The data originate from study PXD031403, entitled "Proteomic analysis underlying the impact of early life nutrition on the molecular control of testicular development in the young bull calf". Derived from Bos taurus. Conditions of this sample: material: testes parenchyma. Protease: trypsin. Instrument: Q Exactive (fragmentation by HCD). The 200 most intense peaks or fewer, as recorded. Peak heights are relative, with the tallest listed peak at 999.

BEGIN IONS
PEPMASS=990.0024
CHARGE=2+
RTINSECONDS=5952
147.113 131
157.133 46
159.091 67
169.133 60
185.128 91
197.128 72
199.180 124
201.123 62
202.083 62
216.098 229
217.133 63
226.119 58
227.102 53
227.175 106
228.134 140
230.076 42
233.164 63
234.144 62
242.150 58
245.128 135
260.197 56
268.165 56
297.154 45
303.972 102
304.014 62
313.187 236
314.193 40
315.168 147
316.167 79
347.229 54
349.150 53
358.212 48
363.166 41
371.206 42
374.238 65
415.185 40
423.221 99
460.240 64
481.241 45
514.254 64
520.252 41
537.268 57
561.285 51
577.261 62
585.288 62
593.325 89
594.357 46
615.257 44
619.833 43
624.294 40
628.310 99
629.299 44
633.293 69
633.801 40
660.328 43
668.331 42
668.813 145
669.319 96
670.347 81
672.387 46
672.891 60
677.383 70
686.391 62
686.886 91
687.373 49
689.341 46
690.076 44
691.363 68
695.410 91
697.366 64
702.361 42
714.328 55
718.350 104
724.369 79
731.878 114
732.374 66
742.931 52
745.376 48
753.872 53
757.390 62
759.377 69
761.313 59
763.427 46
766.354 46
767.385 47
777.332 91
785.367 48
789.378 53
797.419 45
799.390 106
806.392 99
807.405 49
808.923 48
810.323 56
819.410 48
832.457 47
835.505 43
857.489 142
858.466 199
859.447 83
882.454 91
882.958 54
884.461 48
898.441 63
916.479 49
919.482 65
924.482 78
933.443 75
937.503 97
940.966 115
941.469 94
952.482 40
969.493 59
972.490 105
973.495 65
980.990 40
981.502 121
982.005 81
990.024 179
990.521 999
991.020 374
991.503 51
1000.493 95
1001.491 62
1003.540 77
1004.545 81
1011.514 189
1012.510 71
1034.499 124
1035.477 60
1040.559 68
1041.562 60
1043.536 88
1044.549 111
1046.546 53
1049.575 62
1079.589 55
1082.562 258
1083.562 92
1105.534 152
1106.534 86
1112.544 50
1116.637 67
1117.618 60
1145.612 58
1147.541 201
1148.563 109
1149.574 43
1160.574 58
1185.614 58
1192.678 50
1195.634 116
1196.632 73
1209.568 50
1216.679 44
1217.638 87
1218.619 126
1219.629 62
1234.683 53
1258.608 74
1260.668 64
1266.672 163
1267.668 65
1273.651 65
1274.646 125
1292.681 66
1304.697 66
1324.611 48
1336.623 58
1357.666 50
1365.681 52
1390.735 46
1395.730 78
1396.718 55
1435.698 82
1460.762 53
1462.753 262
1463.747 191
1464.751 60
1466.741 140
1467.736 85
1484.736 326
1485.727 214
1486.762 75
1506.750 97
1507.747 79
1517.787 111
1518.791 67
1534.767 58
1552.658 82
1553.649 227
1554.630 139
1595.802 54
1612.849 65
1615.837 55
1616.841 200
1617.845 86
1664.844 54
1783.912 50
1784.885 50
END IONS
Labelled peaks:
147.11 → y1 +K
234.14 → y2 +S
347.23 → y3 +L
858.47 → y7
1044.55 → y8 +W
1145.61 → y9 +T
1274.65 → y10 +E
1460.76 → y12 +SV
1517.79 → y13 +G
759.38 → y13^2+
1664.84 → y14 +F
202.08 → b2 +NS
315.17 → b3 +L
629.30 → y10-NH3^2+
924.48 → y16-NH3^2+
297.15 → b3-H2O
980.99 → prec-H2O^2+
981.50 → prec-NH3^2+
159.09 → imm(W)
982.01 → prec-NH3^2+ iso1
1518.79 → y13 iso1
First choice: NSLFGSVETWPWQ(deam)VLSK
Chance of being right: 40%
Observed mass: 1977.990 Da